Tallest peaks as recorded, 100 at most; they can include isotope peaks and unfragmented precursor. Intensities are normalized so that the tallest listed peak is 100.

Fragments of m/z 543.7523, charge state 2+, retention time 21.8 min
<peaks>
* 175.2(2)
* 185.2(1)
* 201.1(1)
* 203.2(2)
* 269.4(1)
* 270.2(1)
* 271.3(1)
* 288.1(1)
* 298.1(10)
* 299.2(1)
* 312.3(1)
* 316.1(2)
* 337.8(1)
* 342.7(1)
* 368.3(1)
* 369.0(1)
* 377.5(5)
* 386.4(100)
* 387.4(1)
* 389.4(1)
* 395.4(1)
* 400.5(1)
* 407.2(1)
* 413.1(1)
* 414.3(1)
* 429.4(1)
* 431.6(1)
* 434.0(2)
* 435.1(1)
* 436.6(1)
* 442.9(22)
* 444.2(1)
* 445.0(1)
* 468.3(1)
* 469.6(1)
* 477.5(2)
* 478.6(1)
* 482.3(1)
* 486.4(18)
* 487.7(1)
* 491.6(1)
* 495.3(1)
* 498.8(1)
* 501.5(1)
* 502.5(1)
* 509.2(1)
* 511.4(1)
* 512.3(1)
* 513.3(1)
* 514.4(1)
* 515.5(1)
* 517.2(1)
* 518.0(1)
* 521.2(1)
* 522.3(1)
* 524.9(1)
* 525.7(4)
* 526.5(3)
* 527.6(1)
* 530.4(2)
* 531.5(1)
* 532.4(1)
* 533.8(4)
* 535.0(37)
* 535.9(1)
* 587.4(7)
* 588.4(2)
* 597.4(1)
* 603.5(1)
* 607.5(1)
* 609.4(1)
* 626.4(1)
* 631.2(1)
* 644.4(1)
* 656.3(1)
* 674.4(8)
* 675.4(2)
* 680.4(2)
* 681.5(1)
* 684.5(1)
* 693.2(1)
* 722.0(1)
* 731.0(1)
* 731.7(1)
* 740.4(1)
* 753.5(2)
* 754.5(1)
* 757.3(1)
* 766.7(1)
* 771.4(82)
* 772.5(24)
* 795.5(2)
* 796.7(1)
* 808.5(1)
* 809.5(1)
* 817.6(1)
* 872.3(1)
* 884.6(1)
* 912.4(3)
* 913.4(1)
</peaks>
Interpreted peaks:
b2: 203.2
b3-H2O: 298.1
y7-H2O++: 377.5
y7++: 386.4
y8-H2O++: 434.0
y8++: 442.9
y9-H2O++: 477.5
y9++: 486.4
y4: 530.4
y4 iso1: 531.5
parent-H2O++: 535.0
y5: 587.4
y5 iso1: 588.4
y6: 674.4
y6 iso1: 675.4
y7: 771.4
y7 iso1: 772.5
b9: 912.4
b9 iso1: 913.4
Ranked matches: {"DSLPSGSMHR": "very strong, 99%"}
Chemical formula: C43H71N15O16S
Theoretical neutral mass: 1085.4924 Da
Intensity explained: 83%
Cleavages seen: 7 of 9
From protein: DNA-binding protein (BatF92_21130, A0A0P0F5E1)
Protein's organism: Bacteroides thetaiotaomicron
Measured neutral mass: 1085.490 Da
Order not shown by the fragments: S7-H9

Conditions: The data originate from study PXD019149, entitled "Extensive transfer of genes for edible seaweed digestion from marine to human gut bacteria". Sampled organism(s): Bacteroides thetaiotaomicron. Sample conditions: strain: 3731. Proteins were proteolysed with trypsin. The spectra come from LTQ Orbitrap Classic, and fragmentation was by CID. Expect fragment mass errors of up to 0.5 m/z.